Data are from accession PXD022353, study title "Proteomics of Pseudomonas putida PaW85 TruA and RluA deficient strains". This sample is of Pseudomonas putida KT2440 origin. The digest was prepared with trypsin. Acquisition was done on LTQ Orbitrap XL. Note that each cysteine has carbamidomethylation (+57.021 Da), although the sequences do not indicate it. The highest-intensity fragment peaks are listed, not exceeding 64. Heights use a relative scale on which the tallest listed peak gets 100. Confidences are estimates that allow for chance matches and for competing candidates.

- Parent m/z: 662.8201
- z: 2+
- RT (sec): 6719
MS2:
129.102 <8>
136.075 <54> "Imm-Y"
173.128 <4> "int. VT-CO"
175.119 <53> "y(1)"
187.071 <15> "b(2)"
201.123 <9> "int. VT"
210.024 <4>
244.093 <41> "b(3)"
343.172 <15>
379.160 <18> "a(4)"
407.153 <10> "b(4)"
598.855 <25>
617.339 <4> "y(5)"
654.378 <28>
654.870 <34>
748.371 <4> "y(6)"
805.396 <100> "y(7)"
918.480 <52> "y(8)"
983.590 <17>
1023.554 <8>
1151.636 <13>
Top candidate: DAGYLGMNQVTR
Probability correct: 99%
Molecular formula: C55H89N17O19S | Calculated monoisotopic mass: 1323.6241 Da | Error: +1.1 ppm | Matched intensity: 70% | Backbone bonds with an ion: 7 of 11 | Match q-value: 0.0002 | Protein's organism: Pseudomonas putida | Measured neutral mass: 1323.626 Da